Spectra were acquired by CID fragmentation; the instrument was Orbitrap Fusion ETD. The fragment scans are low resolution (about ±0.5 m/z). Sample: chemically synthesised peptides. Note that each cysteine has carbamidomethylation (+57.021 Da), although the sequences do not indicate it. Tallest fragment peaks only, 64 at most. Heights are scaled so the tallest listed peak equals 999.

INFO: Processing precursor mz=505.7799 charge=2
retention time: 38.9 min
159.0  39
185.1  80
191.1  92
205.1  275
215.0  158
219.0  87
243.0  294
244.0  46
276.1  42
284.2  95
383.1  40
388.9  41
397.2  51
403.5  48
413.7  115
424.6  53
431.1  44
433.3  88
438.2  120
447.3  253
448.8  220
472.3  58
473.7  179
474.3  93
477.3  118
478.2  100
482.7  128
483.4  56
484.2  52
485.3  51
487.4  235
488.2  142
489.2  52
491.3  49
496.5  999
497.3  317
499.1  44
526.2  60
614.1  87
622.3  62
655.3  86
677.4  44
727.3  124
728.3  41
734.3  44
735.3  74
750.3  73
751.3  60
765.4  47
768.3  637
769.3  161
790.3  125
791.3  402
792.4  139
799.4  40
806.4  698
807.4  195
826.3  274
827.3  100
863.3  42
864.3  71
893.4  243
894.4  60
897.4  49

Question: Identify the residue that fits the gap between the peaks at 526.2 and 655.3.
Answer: For a gap of 129.1, the match is glutamate (E), with residue mass 129.0.

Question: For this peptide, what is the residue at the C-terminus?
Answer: Valine (V)

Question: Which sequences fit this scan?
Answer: LELEHLASV, 0.99

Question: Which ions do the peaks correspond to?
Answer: 205.1 y2 +SV | 276.1 y3 +A | 526.2 y5 +HL | 655.3 y6 +E | 768.3 y7 +L | 897.4 y8 +E | 243.0 b2 +LE | 622.3 b5 +LEH | 735.3 b6 +L | 806.4 b7 +A | 893.4 b8 +S | 447.3 b8²⁺ | 750.3 y7-H2O | 215.0 a2 | 496.5 p-H2O²⁺ | 769.3 y7 M+1 | 807.4 b7 M+1 | 894.4 b8 M+1

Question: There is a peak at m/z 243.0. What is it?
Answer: At m/z 243.0 the ion is b2, which denotes the first 2 residues (LE), charge 1+.

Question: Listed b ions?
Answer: b2, b5, b6, b7 and b8.

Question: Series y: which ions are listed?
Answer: y2, y3, y5, y6, y7 and y8.